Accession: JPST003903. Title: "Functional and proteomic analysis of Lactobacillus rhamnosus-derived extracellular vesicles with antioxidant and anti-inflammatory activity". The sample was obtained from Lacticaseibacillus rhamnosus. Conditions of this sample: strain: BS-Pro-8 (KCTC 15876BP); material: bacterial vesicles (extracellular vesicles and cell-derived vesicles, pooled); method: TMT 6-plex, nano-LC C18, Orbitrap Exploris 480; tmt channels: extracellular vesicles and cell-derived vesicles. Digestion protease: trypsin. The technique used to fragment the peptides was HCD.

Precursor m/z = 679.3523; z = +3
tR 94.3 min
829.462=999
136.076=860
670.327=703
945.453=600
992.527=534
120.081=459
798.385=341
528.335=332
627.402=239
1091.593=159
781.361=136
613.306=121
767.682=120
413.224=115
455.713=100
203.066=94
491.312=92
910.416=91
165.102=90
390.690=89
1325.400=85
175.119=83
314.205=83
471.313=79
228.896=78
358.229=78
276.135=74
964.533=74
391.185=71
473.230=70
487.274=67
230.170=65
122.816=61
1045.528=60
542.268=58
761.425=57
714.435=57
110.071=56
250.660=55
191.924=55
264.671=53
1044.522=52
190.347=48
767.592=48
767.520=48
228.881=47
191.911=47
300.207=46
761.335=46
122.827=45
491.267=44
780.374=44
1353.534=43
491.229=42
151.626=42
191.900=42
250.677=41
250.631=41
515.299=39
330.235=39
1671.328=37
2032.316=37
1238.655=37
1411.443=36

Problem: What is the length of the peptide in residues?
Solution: A total of 16 residues.

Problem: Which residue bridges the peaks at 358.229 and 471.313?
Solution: Delta = 113.084; match: leucine or isoleucine (L/I) (residue mass 113.084).

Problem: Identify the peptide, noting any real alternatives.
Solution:
1) (tmt)-QLGVSDYVFQGAEHTR (confidence 99%)

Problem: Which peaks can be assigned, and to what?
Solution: 110.071 immonium H, 120.081 immonium F, 136.076 immonium Y, 175.119 y1, 203.066 internal-SD, 230.170 cleaved tag, 276.135 internal-FQ, 330.235 a1, 358.229 b1, 390.690 y7-18^2+, 391.185 y7-17^2+, 413.224 y3, 471.313 b2, 473.230 y8^2+, 528.335 b3, 542.268 y4, 613.306 y5, 627.402 b4, 670.327 y6, 714.435 b5, 780.374 y7-18, 781.361 y7-17, 798.385 y7, 829.462 b6, 945.453 y8, 964.533 a7, 992.527 b7, 1044.522 y9, 1045.528 y9 isotope, 1091.593 b8, 1238.655 b9

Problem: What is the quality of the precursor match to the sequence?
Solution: The error is +1.2 ppm, given a calculated m/z of 679.3515.

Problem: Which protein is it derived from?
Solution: HD domain-containing protein (BWR10_12460, A0AAX0JYI9), residues 44 to 59; it is shared, with other genes numbering 3.

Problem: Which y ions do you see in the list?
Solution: y1, y3, y4, y5, y6, y7, y8 and y9.

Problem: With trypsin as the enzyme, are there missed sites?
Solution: Missed sites: 0.